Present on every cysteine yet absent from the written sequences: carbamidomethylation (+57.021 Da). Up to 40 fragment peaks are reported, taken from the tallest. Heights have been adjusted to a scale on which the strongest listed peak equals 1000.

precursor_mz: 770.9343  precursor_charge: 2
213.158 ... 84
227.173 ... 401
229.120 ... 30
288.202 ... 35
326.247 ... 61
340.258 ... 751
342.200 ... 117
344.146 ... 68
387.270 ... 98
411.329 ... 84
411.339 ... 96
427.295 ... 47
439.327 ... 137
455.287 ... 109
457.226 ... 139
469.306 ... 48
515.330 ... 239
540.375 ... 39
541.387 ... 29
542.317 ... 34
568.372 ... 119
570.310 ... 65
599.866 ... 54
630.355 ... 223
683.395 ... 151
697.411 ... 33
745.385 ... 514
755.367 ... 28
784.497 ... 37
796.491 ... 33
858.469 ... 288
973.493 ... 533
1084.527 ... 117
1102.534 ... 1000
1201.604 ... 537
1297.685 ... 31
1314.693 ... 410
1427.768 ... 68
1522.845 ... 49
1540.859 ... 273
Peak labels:
* 288.202 = y2 +LR
* 387.270 = y3 +V
* 515.330 = y4 +Q
* 630.355 = y5 +D
* 745.385 = y6 +D
* 858.469 = y7 +I
* 973.493 = y8 +D
* 1102.534 = y9 +E
* 1201.604 = y10 +V
* 1314.693 = y11 +L
* 1427.768 = y12 +L
* 227.173 = b2 +LL
* 340.258 = b3 +L
* 439.327 = b4 +V
* 568.372 = b5 +E
* 683.395 = b6 +D
* 796.491 = b7 +I
* 1084.527 = y9-18
* 411.329 = a4
* 540.375 = a5
* 1540.859 = precursor
* 213.158 = internal-LV
* 229.120 = internal-VE
* 342.200 = internal-LVE
* 344.146 = internal-VED
* 455.287 = internal-LLVE
* 457.226 = internal-LVED
Ranking:
  LLLVEDIDDQVLR (secure, 99%)
PTMs: none; Error: +2.1 ppm; Cleavages seen: 11 of 12; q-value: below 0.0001; Source protein: ATP-dependent protease subunit (CCNA_01522, A0A0H3C7K1); Precursor neutral mass: 1539.854 Da; Order not shown by the fragments: L12-R13

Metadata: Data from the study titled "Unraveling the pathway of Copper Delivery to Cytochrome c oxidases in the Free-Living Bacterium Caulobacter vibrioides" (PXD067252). The sample was taken from Caulobacter vibrioides NA1000. Digestion of the proteins employed trypsin. Instrument of acquisition: timsTOF Pro.